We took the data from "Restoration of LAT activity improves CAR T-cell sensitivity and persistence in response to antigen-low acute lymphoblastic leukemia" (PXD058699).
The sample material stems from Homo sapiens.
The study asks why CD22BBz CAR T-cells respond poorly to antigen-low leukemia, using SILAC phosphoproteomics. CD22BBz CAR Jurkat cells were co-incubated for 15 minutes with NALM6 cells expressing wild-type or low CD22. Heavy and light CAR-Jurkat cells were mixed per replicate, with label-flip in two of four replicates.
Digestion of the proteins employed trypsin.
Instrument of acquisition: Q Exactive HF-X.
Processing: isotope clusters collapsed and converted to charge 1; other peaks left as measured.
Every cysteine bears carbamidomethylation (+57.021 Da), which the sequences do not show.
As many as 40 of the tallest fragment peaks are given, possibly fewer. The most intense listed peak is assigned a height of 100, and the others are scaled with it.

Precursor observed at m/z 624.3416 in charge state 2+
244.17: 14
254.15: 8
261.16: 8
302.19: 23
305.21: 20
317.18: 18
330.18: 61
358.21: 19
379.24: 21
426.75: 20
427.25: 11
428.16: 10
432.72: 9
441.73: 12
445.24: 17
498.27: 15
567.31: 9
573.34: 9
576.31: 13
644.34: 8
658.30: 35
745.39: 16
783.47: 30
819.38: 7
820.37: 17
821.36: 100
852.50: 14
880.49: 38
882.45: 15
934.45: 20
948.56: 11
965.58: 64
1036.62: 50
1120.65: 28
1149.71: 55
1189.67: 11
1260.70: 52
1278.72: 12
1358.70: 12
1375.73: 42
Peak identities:
- y2+ +NK, 261.16
- y3+ +P, 358.21
- y4+ +S, 445.24
- y5+ +K, 573.34
- y7+ +PL, 783.47
- y8-H3PO4+, 852.50
- y8-H3PO4++, 426.75
- y9-H3PO4+, 965.58
- y10-H3PO4+, 1036.62
Match: IAIS[+79.9663]PLKSPNK
Confidence in the match: confident, 99%
Alternative assignments: nothing close
Mods: phosphorylation on S4
Calculated monoisotopic mass: 1246.6686 Da
Explained intensity: 24%
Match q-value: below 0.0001
Protein match: Protein lin-54 homolog (LIN54, Q6MZP7)
Protein positions: 307-317
Species: Homo sapiens